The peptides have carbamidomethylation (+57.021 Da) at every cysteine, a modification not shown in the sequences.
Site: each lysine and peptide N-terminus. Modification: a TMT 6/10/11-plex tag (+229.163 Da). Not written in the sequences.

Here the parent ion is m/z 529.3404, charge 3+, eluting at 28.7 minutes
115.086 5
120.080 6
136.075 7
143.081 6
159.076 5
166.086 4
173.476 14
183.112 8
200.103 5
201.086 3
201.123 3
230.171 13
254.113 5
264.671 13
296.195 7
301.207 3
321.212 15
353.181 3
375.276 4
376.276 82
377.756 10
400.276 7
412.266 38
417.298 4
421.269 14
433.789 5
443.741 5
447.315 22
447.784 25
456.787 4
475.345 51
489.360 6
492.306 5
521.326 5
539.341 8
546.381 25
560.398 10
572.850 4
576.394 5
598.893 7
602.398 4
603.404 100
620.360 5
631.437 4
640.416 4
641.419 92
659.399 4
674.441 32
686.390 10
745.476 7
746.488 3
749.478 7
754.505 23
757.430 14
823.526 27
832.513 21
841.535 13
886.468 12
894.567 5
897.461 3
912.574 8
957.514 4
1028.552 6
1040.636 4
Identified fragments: internal-AA-CO 115.086, internal-AA 143.081, internal-SA 159.076, internal-LS-H2O 183.112, internal-AAG 200.103, internal-LS 201.123, intact tag 230.171, b1+ 301.207, y1+ 376.276, b2+ 400.276, y2+ 475.345, y9-NH3++ 521.326, y3+ 546.381, y4+ 603.404, b4+ 641.419, y5+ 674.441, y6+ 745.476, b5+ 754.505, b6-H2O+ 823.526, y7+ 832.513, b6+ 841.535, b7-H2O+ 894.567, b7+ 912.574, b9+ 1040.636
Proposed peptides:
- AVQLLSAAGAVK - 99%
Monoisotopic mass: 1584.9969 Da; Intensity explained: 62%; Peptide ends: one end was not made by the enzyme; Stretches of unproven order: Q3-L4

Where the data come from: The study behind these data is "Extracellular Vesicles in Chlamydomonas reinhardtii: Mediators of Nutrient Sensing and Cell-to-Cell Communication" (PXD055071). The sample derives from Chlamydomonas reinhardtii. The sample: material: extracellular vesicles from culture medium. The proteins underwent trypsin digestion. Instrument = Orbitrap Fusion; fragmentation = HCD.